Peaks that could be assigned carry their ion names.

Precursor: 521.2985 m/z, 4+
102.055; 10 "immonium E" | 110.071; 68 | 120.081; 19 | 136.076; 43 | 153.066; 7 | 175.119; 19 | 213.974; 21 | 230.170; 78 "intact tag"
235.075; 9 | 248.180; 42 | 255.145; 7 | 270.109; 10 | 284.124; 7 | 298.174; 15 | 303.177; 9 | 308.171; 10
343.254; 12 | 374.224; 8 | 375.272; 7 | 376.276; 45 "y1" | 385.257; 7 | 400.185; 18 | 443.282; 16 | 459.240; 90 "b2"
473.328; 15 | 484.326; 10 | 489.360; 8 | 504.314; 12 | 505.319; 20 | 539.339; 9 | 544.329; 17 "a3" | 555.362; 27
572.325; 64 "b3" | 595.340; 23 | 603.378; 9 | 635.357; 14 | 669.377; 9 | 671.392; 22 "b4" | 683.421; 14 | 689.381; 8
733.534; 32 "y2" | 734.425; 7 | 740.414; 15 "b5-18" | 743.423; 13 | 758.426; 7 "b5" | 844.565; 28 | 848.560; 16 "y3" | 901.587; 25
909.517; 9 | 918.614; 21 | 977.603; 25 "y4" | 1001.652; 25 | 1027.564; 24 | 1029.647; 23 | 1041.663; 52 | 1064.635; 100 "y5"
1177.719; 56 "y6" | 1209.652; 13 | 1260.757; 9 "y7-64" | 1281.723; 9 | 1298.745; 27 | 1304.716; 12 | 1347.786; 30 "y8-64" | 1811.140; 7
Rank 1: [+229.1629]-NDIVSM[+15.9949]ISEDK[+229.1629]K[+229.1629], probability 0.99
Formula: C81[13C]12H159N18[15N]3O29S | Calculated monoisotopic mass: 2081.1647 Da | Cleavages seen: 10 of 11 | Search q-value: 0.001 | From protein: Gastric triacylglycerol lipase (LIPF, P07098) | Observed mass: 2081.165 Da | Peptide ends: one end was not made by the enzyme

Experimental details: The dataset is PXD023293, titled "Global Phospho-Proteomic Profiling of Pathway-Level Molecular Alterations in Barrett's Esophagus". Sample from Homo sapiens. Digested with trypsin. Acquisition was done on Q Exactive HF-X. Fragment peaks have been charge-reduced to 1+ wherever their charge could be determined.